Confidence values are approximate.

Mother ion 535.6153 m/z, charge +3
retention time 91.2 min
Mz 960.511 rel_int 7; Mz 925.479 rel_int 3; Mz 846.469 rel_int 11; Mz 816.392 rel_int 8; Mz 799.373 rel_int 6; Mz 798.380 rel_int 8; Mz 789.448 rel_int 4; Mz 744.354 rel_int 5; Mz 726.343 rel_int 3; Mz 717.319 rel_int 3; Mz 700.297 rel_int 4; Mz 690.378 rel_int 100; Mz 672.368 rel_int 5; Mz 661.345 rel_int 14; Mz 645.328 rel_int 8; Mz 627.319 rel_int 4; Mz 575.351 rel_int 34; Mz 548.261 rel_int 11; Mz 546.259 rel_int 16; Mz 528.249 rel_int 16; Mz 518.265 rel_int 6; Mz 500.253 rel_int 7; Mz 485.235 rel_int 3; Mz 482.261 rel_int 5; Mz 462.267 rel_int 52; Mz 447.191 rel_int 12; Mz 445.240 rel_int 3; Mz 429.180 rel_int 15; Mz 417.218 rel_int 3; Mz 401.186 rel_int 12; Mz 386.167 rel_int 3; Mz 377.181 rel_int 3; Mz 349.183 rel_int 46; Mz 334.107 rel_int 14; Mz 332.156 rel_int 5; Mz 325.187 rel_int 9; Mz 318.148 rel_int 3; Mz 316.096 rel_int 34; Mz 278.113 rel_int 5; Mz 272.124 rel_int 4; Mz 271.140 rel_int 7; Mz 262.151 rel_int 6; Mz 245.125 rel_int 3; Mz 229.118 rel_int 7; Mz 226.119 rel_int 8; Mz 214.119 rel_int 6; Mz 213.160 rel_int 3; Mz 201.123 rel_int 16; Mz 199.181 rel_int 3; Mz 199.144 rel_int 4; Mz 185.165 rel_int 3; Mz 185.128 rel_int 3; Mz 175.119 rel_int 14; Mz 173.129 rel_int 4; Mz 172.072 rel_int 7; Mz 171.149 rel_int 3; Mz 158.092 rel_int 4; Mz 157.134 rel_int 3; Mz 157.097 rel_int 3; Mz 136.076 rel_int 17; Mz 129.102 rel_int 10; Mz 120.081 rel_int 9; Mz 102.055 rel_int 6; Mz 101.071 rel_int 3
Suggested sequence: EGM(ox)LVVNGVDLLSSR
Probability correct: 0.99
PTMs: oxidation on M3
Elemental formula: C67H117N19O24S
Monoisotopic mass: 1603.8240 Da
Error: +0.1 ppm
Matched intensity: 81%
Protein: Protein-glutamine gamma-glutamyltransferase K (TGM1, P22735)
Residues: 107-121
Protein's organism: Homo sapiens
Precursor neutral mass: 1603.824 Da
Order taken from the database: E1-M3
Assignments: a1 at 102.055; int GV-CO at 129.102; int GV at 157.097; y1-NH3 at 158.092; int VV-CO at 171.149; int NG at 172.072; int LS-CO at 173.129; y1 at 175.119; int LV-CO at 185.165; int VV at 199.144; int LS at 201.123; int LV at 213.160; int VN at 214.119; int DL at 229.118; y2-NH3 at 245.125; y2 at 262.151; int VNG at 271.140; int GVD at 272.124; b3-H2O at 316.096; int GM(ox)L at 318.148; y3-NH3 at 332.156; b3 at 334.107; y3 at 349.183; int NGVD at 386.167; int GM(ox)LV at 417.218; b4-H2O at 429.180; y4-NH3 at 445.240; b4 at 447.191; y4 at 462.267; b5-CH4SO at 482.261; a5 at 518.265; b5-H2O at 528.249; b5 at 546.259; y5 at 575.351; b6-H2O at 627.319; b6 at 645.328; y6-H2O at 672.368; y6 at 690.378; y7 at 789.448; b8-H2O at 798.380; b8-NH3 at 799.373; b8 at 816.392; y8 at 846.469; y9 at 960.511

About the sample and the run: The analysed material came from Homo sapiens. Experimental condition: material: saliva; clinical group: healthy; fraction: 1. Protease: trypsin. These are HCD spectra.